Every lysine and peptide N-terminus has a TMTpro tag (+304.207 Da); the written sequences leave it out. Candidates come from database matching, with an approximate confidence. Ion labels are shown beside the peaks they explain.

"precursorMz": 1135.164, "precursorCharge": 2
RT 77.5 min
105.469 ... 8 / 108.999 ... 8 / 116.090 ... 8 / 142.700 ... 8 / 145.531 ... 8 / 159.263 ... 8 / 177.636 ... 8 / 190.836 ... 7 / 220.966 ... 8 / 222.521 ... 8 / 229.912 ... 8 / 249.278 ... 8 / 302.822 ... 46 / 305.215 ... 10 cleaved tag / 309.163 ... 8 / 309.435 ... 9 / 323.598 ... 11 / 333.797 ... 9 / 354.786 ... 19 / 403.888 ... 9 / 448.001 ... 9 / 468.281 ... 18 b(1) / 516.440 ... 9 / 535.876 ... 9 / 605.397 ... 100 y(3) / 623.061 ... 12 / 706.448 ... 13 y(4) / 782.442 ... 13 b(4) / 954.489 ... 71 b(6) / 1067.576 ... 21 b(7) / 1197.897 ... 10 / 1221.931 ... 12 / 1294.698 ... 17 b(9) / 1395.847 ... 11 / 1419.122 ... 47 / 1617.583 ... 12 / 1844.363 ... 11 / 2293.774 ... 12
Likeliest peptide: YNSLGDLVQVLGTPGK (prob. 0.90)
PTMs: only the fixed ones
Molecular formula: C90[13C]14H171N21[15N]4O30
Theoretical neutral mass: 2268.2975 Da
Intensity explained: 42%
Bonds covered: 7 of 15
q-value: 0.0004
Source protein: NHL repeat-containing protein 3 (Nhlrc3, Q8CCH2)
Species: Mus musculus
Neutral mass: 2268.313 Da

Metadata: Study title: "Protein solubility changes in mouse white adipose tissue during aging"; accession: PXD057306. Sample origin: Mus musculus. The study examines how protein solubility (the insoluble proteome) changes in mouse white adipose tissue with aging. Soluble and insoluble tissue fractions were labeled with 18-plex TMT, pooled into one mix, and analyzed as a series of basic pH reverse phase fractions. Recorded for this sample: run type: fraction series; material: white adipose tissue; fraction: basic pH reverse phase fraction 12. The peptides result from digestion with trypsin. Fragment spectra were generated by HCD and measured on Q Exactive HF.